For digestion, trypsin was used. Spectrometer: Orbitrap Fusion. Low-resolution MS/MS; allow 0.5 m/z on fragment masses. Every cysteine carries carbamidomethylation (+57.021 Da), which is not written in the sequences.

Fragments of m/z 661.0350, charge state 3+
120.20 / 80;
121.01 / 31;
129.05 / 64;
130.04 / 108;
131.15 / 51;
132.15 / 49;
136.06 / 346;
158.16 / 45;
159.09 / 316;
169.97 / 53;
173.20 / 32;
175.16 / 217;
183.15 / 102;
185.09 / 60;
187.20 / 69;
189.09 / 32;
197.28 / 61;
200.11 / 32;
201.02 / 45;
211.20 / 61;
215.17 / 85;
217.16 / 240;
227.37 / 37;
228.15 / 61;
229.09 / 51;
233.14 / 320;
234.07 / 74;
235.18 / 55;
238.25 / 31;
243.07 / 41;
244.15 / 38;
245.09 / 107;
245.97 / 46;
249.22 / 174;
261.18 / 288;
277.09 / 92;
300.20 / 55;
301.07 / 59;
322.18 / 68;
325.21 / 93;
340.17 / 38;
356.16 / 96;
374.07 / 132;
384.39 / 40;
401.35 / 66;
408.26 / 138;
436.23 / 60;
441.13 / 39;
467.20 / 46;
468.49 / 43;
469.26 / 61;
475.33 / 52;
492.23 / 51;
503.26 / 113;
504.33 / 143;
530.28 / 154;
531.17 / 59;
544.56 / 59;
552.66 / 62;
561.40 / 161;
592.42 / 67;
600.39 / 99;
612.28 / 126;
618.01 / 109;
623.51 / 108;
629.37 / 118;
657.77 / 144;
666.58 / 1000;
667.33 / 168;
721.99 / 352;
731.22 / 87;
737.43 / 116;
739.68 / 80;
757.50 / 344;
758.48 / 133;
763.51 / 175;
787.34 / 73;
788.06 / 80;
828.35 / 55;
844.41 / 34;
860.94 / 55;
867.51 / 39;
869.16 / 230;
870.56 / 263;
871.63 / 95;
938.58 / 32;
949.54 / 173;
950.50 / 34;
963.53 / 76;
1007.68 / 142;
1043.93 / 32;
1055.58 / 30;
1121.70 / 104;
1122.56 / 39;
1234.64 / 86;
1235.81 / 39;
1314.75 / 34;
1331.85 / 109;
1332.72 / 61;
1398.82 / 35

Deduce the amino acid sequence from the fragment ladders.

Charge 3+ and m/z 661.0350 put the neutral mass of the precursor at 1980.083 Da.

The y ions, taken from the C-terminus, build up from water plus a proton (19.018):
y1 175.16: +156.14 = R
y3 401.35: +226.19 = a gap that could be E + P, or L/I + L/I
y4 530.28: +128.93 = E
y5 629.37: +99.09 = V
y6 757.50: +128.13 = K/Q
y7 870.56: +113.06 = L/I
y8 1007.68: +137.12 = H
y9 1121.70: +114.02 = N
y10 1234.64: +112.94 = L/I
y11 1331.85: +97.21 = P
The last y ion falls 649.24 short of MH+, which corresponds to a gap that this step does not resolve

We read the b series from the N-terminus, starting from a proton (1.007):
b2 245.09: +244.08 = a gap that could be D + E, or F + P, or L/I + M, or M(+15.99) + P
b3 408.26: +163.17 = Y

Joining the ladders at b 408.26 and y 1331.85: 241.99 = a gap that could be E + L/I, or K/Q + N

What the steps support is <gap 244.08>Y<gap 241.99>PLNHL(K/Q)VE<gap 226.19>R; they leave the rest open. I and L are not distinguished.

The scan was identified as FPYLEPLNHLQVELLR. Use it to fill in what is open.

244.08 = FP (calculated 244.121)
241.99 = LE (calculated 242.127)
226.19 = LL (calculated 226.168)
Total: 1980.083 Da calculated, 1980.083 Da from the precursor.

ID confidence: 99%
Labelled peaks: immonium Y = 136.06; y1-17 = 158.16; y1 = 175.16; a2 = 217.16; b2 = 245.09; b4(2+) = 261.18; y3 = 401.35; b3 = 408.26; b4-18 = 503.26; y8(2+) = 504.33; y4 = 530.28; y4+i = 531.17; y9(2+) = 561.40; y10(2+) = 618.01; y5 = 629.37; y11(2+) = 666.58; y12-18(2+) = 721.99; y12(2+) = 731.22; y6 = 757.50; y6+i = 758.48; y14(2+) = 869.16; y7 = 870.56; y7+i = 871.63; y8 = 1007.68; y9 = 1121.70; y9+i = 1122.56; y10 = 1234.64; y10+i = 1235.81; y11-17 = 1314.75; y11 = 1331.85; y11+i = 1332.72